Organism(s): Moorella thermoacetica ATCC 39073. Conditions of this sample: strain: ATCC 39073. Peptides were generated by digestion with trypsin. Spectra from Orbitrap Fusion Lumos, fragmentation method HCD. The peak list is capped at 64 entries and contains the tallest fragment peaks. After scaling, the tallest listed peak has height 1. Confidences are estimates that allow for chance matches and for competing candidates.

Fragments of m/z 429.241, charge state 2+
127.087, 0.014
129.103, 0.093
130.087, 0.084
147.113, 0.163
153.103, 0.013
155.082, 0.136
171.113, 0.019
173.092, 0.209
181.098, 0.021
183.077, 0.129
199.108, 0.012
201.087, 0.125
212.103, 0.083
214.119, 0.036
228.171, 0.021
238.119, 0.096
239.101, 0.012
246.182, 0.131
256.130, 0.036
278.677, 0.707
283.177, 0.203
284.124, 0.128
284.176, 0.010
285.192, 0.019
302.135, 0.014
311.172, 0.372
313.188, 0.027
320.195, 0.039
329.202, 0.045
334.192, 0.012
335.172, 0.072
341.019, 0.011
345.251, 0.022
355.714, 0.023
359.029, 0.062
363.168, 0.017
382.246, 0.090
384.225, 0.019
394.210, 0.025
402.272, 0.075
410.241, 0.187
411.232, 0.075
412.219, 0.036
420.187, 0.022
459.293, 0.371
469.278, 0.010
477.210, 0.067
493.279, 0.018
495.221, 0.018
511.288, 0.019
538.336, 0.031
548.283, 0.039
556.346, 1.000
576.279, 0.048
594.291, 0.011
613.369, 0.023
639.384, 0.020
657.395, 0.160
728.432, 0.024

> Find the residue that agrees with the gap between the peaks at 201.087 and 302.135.
The step is 101.048; threonine (T) has residue mass 101.048 and matches it.

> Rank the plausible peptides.
EATPGGVVK (99%)

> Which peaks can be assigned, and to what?
y6 = 556.346 | y6²⁺ = 278.677 | int PGGV = 311.172 | y5 = 459.293 | a2 = 173.092 | int PGGVV = 410.241 | y1 = 147.113 | y7 = 657.395 | int PG = 155.082 | y2 = 246.182 | b2-H2O = 183.077 | b3-H2O = 284.124 | b2 = 201.087 | int TPG-H2O = 238.119 | y1-H2O = 129.103 | y1-NH3 = 130.087 | int PGG = 212.103 | y4 = 402.272 | y7²⁺ = 329.202 | y7-H2O²⁺ = 320.195 | int TPG = 256.130 | int GGV = 214.119 | int GGVV = 313.188 | y8 = 728.432 | y8-H2O²⁺ = 355.714 | y3 = 345.251 | y2-H2O = 228.171 | int TP-H2O = 181.098 | y7-H2O = 639.384 | int TP-CO = 171.113 | b6-H2O = 495.221 | b3 = 302.135 | int PG-CO = 127.087 | int TP = 199.108 | b7-H2O = 594.291

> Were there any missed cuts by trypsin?
No missed sites.

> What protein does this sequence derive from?
Large ribosomal subunit protein uL14 (rplN, Q2RFQ7), residues 45 to 53; it is shared, with other genes numbering 1.